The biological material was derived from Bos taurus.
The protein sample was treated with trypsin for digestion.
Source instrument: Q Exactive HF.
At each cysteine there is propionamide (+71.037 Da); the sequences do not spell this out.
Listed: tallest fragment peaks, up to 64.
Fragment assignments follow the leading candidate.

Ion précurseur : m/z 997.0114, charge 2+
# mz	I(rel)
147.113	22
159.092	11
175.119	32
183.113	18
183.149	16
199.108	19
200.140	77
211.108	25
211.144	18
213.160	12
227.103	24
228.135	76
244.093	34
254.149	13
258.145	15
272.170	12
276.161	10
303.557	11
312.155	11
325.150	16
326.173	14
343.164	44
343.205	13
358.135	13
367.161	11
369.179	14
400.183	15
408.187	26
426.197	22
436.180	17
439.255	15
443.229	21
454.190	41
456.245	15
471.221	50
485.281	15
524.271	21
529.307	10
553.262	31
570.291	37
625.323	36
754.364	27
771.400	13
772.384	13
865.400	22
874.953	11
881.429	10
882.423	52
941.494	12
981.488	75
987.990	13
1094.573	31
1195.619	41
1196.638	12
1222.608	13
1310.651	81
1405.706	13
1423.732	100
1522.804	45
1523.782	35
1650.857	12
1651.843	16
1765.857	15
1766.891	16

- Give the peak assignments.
  y1 = 147.113, y2 = 276.161, y4 = 524.271, y5 = 625.323, y6 = 754.364, y7 = 882.423, y8 = 981.488, y9 = 1094.573, y10 = 1195.619, y11 = 1310.651, y12 = 1423.732, y13 = 1522.804, y15 = 1650.857, b2 = 228.135, b3 = 343.164, b4 = 400.183, b5 = 471.221, b6 = 570.291, y2-H2O = 258.145, y7-NH3 = 865.400, y12-H2O = 1405.706, b2-NH3 = 211.108, b3-H2O = 325.150, b5-NH3 = 454.190, b6-NH3 = 553.262, b9-H2O = 881.429, a2 = 200.140, a5 = 443.229, internal VL = 213.160, internal DGA = 244.093

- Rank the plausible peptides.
  * NLDGAVLDTIVQETTFEK [99%]

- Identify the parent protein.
  Sulfotransferase (SULT1C2, A0ABI0NTS0), residues 294 to 311.

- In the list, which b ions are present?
  b2, b3, b4, b5 and b6.

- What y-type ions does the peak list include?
  y1, y2, y4, y5, y6, y7, y8, y9, y10, y11, y12, y13 and y15.

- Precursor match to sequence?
  +1.6 ppm, based on a calculated m/z of 997.0099.